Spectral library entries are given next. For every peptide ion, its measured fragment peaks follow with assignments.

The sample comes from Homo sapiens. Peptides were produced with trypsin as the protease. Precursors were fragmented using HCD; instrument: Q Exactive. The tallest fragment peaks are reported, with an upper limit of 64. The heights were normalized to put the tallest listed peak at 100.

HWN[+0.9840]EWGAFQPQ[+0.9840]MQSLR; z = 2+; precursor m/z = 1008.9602
129.103[6]
130.066[7]
136.077[6]
138.067[3]
159.093[25] (W immonium)
165.078[7]
169.077[7]
173.130[3] (int SL-28)
175.120[21] (y1)
195.090[6]
201.125[4] (int SL)
227.104[5] (int PQ[+0.9840])
251.130[5]
279.125[5]
285.089[4]
288.205[5] (y2)
292.106[21]
296.153[81] (a2)
302.116[6] (int WN[+0.9840])
306.135[3] (b2-18)
323.165[3]
324.148[100] (b2)
329.194[5]
375.238[9] (y3)
414.133[4]
421.164[28] (b3-18)
431.159[11] (int WN[+0.9840]E)
439.175[26] (b3)
486.206[5] (int QPQ[+0.9840]M)
503.298[7] (y4)
540.222[7] (a4)
550.207[5] (b4-18)
568.219[38] (b4)
634.338[23] (y5)
710.302[4]
726.302[15] (a5)
754.298[17] (b5)
763.383[4] (y6)
811.320[11] (b6)
843.414[10] (y7-17)
854.361[7] (a7)
860.435[83] (y7)
882.356[14] (b7)
970.477[4] (y8-18)
971.466[8] (y8-17)
988.495[27] (y8)
999.957[8] (p-18^2)
1000.456[12] (p-17^2)
1001.436[8] (a8)
1029.424[12] (b8)
1046.451[5]
1129.484[3]
1135.564[37] (y9)
1157.486[19] (b9)
1206.600[22] (y10)
1246.596[4] (y11-17)
1263.623[74] (y11)
1449.704[38] (y12)
1560.730[5] (y13-18)
1561.753[5]
1578.748[29] (y13)
1676.765[6]
1693.777[65] (y14)
1879.856[20] (y15)
Conf.: firm, 99%